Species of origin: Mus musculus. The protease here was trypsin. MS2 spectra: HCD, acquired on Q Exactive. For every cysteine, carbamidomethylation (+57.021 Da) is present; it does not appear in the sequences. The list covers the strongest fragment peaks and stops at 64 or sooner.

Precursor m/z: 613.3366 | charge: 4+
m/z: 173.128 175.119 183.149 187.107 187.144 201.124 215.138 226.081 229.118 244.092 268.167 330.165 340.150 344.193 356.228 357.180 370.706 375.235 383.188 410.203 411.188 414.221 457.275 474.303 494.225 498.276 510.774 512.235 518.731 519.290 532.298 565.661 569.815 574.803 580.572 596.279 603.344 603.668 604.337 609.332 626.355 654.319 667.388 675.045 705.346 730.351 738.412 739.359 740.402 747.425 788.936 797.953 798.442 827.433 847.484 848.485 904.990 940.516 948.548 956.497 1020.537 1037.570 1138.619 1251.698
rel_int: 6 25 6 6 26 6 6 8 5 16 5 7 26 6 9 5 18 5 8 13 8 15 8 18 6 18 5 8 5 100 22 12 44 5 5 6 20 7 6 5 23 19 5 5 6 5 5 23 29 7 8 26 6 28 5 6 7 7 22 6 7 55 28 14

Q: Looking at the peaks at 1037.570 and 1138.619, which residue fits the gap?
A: That is a gap of 101.049, so it matches threonine (T) (residue mass 101.048).

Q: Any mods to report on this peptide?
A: Yes, as follows: a diglycine remnant of ubiquitin on K10.

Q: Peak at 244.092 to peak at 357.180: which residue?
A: Spacing 113.088 -> leucine or isoleucine (L/I), residue mass 113.084.

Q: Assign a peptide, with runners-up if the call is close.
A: QDLATLDVTK[GG]LTPLSHEVISR
Est. probability: 99%

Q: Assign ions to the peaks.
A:
internal-VT-CO: 173.128
y1: 175.119
internal-TL-CO: 187.144
internal-VT: 201.124
internal-TL: 215.138
b2-H2O: 226.081
internal-DL: 229.118
b2: 244.092
internal-TLD: 330.165
b3-NH3: 340.150
internal-TK[GG]: 344.193
internal-K[GG]L: 356.228
b3: 357.180
y6^2: 370.706
y3: 375.235
b4-H2O: 410.203
b4-NH3: 411.188
y7^2: 414.221
y4-NH3: 457.275
y4: 474.303
y9-NH3^2: 510.774
b5-NH3: 512.235
y9^2: 519.290
y13^3: 532.298
y10^2: 569.815
y5: 603.344
y15^3: 603.668
y11^2: 626.355
y17^3: 675.045
y12-H2O^2: 738.412
b7-H2O: 739.359
y6: 740.402
y12^2: 747.425
y13-H2O^2: 788.936
y13^2: 797.953
y7: 827.433
y14^2: 847.484
y15^2: 904.990
y8: 940.516
y9-NH3: 1020.537
y9: 1037.570
y10: 1138.619
y11: 1251.698

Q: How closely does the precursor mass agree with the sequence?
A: Theoretical m/z = 613.3367, thus error = -0.1 ppm.

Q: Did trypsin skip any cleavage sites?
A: Zero.

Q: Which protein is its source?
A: Eukaryotic translation initiation factor 2 subunit 3, X-linked (Eif2s3x, Q9Z0N1), residues 18 to 38.

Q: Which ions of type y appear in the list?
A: y1, y3, y4, y5, y6, y7, y8, y9, y10, y11, y12, y13, y14, y15 and y17.